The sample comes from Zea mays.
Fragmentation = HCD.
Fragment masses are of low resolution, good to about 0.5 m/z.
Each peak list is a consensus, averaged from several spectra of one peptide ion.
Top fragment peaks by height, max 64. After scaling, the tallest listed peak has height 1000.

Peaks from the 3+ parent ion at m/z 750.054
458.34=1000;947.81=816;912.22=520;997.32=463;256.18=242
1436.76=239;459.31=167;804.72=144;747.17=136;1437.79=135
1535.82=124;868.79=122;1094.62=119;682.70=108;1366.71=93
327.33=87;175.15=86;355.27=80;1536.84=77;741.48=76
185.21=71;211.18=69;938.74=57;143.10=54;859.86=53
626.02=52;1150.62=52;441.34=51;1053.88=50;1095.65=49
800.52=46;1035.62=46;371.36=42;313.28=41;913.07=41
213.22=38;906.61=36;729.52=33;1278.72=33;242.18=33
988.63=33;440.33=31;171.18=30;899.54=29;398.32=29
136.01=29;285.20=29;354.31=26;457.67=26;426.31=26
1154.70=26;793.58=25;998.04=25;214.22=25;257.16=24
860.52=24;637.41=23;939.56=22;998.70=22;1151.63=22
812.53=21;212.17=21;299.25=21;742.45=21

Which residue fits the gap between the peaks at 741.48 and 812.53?
A difference of 71.05 is observed; it matches alanine (A), residue mass 71.04.

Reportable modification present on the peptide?
No reportable modification.

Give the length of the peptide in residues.
It contains 22 residues.

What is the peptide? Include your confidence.
AAIVASQDELRPGGAAPADPWR (99%)

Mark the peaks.
* 175.15 = y(1) +R
* 458.34 = y(3) +PW
* 741.48 = y(6) +PAD
* 371.36 = y(6)++
* 812.53 = y(7) +A
* 1094.62 = y(11)
* 682.70 = y(13)++ +LR
* 747.17 = y(14)++ +E
* 804.72 = y(15)++ +D
* 868.79 = y(16)++ +Q
* 912.22 = y(17)++ +S
* 947.81 = y(18)++ +A
* 997.32 = y(19)++ +V
* 143.10 = b(2) +AA
* 256.18 = b(3) +I
* 355.27 = b(4) +V
* 426.31 = b(5) +A
* 1154.70 = b(11)
* 1436.76 = b(15)
* 440.33 = y(3)-H2O
* 441.34 = y(3)-NH3
* 327.33 = a(4)
* 398.32 = a(5)
* 459.31 = y(3) M+1
* 742.45 = y(6) M+1
* 1095.65 = y(11) M+1
* 1437.79 = b(15) M+1